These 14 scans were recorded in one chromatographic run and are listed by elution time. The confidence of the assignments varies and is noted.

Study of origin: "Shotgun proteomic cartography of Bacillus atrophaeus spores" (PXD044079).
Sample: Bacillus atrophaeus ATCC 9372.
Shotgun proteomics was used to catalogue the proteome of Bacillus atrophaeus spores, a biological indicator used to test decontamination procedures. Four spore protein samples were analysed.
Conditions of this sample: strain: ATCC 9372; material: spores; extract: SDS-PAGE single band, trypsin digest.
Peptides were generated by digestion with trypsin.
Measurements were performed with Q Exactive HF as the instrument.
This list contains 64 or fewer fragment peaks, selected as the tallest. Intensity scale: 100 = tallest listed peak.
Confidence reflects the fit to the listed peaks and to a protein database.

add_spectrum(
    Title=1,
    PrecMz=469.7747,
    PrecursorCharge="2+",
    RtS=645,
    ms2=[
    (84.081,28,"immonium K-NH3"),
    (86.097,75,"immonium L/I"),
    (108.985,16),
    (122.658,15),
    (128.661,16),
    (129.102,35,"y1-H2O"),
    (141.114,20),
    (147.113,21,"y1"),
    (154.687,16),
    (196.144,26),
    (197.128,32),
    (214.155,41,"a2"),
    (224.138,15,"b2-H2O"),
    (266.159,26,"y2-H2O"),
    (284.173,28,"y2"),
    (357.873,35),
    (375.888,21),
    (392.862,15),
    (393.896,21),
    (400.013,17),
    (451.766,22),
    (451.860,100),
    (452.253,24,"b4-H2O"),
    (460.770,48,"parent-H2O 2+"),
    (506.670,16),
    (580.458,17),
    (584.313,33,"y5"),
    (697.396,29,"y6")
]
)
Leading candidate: QLIDGKHK (highly likely)
Mods: none | Backbone bonds with an ion: 4 of 7

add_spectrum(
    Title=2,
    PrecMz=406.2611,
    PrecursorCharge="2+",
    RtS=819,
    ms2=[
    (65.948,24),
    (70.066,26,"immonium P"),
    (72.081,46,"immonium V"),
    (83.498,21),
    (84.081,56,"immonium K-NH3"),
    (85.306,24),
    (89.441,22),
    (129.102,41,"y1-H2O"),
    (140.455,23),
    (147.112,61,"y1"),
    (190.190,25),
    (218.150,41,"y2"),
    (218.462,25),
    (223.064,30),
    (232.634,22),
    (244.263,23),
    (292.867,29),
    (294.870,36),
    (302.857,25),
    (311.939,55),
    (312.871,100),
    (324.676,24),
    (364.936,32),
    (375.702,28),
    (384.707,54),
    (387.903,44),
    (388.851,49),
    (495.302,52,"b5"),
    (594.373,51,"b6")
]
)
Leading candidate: RVAPAVAK (about even)

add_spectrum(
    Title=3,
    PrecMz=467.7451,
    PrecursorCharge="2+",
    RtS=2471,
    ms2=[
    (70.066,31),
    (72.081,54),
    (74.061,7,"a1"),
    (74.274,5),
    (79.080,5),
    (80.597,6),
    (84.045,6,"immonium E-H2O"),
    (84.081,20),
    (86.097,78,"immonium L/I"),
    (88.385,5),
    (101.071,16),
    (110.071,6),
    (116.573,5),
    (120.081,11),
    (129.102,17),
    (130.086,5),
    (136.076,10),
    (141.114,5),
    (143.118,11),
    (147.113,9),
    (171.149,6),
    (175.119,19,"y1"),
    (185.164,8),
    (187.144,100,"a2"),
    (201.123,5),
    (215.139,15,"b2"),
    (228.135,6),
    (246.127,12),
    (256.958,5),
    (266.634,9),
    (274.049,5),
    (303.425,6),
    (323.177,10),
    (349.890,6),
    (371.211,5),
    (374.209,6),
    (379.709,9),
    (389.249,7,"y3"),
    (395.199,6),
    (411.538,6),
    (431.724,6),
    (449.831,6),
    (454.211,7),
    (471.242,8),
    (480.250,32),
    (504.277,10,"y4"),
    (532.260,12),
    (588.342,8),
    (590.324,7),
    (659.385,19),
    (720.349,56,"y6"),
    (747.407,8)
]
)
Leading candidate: TISEDTLR (about even)

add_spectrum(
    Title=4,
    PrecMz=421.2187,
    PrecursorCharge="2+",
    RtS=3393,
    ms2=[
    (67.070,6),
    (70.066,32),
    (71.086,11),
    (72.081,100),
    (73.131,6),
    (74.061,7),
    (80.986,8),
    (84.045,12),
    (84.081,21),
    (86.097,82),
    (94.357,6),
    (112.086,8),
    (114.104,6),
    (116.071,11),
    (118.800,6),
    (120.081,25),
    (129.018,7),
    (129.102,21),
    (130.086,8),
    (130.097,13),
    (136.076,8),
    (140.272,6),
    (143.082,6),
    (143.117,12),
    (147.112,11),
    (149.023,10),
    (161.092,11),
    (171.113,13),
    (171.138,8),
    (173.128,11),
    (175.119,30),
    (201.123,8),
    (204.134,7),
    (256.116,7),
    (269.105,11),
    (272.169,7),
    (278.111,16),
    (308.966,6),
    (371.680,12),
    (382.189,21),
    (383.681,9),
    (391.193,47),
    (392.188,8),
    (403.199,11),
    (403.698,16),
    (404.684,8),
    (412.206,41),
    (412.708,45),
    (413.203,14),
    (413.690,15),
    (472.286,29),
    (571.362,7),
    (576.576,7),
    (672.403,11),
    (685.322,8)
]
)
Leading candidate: no reliable match

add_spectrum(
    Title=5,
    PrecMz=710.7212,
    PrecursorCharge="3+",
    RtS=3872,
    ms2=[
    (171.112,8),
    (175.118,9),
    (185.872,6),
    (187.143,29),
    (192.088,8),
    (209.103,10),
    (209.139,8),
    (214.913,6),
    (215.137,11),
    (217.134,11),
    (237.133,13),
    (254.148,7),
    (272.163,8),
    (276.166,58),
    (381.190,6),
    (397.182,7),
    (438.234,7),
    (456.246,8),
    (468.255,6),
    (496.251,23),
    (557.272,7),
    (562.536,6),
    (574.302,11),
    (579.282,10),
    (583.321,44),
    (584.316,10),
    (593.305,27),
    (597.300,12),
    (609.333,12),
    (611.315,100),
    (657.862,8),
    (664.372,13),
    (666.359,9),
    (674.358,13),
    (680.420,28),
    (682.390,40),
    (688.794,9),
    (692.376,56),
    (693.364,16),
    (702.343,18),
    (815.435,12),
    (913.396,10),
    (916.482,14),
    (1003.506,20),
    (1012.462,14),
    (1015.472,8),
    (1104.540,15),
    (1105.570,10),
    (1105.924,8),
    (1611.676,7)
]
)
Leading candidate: unknown

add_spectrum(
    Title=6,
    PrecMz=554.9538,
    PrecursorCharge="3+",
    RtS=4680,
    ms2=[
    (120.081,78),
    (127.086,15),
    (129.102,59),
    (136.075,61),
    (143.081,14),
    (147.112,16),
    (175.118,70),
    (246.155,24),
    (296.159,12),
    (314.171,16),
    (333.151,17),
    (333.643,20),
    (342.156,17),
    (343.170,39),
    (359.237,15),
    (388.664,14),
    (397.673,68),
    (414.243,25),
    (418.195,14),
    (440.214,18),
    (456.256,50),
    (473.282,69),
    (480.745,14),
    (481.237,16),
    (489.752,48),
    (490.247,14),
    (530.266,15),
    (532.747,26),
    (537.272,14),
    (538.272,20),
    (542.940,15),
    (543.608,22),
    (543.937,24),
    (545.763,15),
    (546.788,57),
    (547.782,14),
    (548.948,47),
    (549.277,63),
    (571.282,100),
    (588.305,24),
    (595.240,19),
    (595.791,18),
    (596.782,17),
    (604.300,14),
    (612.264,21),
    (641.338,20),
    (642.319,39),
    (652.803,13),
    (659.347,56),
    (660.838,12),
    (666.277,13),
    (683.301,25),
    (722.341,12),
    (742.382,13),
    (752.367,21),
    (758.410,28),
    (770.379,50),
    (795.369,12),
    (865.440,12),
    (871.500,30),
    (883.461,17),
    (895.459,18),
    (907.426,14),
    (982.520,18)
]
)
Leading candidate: unknown

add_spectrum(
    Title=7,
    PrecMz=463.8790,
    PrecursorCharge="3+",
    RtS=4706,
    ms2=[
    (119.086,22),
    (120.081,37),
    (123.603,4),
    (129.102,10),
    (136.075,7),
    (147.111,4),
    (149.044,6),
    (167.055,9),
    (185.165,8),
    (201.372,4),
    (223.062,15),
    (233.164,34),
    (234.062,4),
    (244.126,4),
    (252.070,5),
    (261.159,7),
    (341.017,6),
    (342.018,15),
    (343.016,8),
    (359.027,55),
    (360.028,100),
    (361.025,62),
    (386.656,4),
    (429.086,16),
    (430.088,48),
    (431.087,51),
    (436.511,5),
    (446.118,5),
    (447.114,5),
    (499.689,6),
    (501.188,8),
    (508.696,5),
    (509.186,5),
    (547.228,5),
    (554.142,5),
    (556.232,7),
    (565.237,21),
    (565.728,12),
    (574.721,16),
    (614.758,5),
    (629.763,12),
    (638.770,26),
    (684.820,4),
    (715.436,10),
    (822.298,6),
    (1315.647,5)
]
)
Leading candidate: no confident match

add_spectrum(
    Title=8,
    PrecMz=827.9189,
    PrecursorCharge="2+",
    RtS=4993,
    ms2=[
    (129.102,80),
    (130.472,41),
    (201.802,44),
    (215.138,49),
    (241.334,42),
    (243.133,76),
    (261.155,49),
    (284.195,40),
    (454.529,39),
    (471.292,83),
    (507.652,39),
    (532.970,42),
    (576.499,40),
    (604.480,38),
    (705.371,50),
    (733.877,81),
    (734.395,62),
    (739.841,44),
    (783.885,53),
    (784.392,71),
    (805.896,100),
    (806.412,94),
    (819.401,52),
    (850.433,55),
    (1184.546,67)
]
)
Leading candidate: no peptide assigned

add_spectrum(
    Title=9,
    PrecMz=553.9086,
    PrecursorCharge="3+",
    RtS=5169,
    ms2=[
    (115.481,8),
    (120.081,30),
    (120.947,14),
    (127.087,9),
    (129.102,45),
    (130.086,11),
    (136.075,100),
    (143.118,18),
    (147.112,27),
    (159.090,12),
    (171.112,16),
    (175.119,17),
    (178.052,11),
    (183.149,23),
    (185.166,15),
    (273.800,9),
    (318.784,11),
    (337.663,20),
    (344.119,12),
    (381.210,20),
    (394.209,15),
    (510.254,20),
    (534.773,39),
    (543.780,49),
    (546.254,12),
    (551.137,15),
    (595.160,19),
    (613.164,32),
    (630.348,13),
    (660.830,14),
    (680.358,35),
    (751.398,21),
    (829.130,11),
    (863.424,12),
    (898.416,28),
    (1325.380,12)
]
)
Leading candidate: unidentified

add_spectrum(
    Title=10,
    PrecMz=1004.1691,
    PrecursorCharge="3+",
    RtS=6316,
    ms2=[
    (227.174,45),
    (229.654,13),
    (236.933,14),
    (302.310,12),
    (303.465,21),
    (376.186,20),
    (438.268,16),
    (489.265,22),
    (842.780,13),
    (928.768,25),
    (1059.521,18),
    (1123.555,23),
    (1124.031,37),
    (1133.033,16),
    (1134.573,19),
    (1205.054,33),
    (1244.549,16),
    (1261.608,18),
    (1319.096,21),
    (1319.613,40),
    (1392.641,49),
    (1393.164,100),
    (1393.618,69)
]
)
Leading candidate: no peptide assigned

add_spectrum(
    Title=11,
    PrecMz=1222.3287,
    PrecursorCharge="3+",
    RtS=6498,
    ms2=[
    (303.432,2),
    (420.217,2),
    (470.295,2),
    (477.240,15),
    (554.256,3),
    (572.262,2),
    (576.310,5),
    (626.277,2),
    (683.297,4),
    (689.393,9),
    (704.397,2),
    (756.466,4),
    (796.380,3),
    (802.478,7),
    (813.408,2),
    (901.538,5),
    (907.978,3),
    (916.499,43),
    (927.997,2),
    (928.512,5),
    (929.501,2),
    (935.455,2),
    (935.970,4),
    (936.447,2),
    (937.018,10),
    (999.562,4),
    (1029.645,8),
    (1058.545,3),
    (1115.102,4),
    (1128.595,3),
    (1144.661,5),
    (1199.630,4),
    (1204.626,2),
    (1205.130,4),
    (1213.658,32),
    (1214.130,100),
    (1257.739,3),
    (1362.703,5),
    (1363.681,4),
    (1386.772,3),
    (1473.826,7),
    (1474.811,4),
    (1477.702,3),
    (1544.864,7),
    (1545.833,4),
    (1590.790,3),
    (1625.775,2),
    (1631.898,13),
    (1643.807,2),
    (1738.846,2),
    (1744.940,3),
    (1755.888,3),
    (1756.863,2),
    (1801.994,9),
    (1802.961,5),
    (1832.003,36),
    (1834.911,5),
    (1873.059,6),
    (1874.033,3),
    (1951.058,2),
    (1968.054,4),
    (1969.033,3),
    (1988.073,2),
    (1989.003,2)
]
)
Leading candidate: unassigned

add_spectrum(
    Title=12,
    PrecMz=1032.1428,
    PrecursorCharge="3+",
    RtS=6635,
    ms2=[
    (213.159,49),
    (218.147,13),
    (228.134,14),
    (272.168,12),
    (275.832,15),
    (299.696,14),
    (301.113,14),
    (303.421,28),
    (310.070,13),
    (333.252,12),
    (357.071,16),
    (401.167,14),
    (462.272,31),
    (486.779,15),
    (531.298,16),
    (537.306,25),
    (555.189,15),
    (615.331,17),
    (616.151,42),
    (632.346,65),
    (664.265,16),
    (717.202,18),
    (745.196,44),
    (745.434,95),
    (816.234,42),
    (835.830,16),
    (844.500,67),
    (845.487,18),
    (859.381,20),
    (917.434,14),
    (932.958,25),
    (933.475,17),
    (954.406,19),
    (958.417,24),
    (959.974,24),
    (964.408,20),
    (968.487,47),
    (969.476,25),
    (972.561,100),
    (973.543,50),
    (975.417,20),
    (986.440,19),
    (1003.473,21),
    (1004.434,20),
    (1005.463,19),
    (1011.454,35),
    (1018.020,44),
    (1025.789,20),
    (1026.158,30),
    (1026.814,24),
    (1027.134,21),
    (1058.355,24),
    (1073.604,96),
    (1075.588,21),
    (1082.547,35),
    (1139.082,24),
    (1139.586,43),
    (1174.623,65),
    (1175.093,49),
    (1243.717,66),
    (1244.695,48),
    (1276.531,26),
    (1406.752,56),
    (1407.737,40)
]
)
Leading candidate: no confident match

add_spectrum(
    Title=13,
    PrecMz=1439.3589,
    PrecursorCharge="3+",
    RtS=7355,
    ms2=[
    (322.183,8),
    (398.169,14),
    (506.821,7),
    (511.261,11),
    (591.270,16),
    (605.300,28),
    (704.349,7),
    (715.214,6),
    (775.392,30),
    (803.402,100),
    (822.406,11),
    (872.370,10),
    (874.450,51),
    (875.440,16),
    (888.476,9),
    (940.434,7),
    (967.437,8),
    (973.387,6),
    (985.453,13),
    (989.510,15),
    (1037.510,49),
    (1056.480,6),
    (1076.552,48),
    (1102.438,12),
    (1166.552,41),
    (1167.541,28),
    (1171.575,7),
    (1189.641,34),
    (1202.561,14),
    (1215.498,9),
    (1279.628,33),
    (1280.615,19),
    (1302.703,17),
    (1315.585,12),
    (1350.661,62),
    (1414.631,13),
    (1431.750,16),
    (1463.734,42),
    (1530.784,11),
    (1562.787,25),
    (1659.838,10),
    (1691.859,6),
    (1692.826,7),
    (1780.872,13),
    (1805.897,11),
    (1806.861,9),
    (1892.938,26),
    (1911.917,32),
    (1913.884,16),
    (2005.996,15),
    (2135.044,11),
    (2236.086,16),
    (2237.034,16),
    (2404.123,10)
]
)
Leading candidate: no peptide assigned

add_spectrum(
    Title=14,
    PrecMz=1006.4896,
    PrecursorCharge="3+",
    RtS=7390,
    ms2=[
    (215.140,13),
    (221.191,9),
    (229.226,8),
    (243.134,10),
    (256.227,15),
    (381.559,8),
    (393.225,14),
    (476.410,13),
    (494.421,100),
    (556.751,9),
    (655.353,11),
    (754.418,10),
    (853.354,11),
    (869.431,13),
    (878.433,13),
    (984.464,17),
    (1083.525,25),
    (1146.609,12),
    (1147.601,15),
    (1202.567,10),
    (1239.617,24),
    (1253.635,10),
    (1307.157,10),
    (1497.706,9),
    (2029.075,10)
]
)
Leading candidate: unknown